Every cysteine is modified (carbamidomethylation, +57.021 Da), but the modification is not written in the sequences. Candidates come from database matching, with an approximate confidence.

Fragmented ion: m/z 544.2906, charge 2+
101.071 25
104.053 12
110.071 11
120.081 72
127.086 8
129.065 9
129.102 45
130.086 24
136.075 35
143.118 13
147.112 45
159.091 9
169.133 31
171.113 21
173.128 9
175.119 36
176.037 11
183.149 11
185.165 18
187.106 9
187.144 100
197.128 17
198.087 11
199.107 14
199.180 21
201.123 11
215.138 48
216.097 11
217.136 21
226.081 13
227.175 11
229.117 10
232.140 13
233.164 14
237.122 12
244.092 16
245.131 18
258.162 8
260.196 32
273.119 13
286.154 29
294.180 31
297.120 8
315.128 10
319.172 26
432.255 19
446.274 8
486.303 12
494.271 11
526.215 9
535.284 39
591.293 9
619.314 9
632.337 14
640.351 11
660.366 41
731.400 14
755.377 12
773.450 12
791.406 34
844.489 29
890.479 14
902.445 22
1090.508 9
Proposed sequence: QDALDLISGR
Chance of being right: 0.99
Elemental formula: C45H78N14O17
Theoretical neutral mass: 1086.5669 Da
Matched intensity: 24%
Backbone bonds with an ion: 7 of 9
Explained peaks: {"101.071": "a1", "175.119": "y1", "216.097": "a2", "226.081": "b2-H2O", "232.140": "y2", "244.092": "b2", "297.120": "b3-H2O", "315.128": "b3", "319.172": "y3", "432.255": "y4", "526.215": "b5-NH3", "535.284": "precursor-H2O++", "660.366": "y6", "773.450": "y7", "844.489": "y8"}

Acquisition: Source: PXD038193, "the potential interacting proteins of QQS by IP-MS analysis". Sample origin: Arabidopsis thaliana. Protease for the digest: trypsin. Instrument: LTQ (fragmentation by HCD).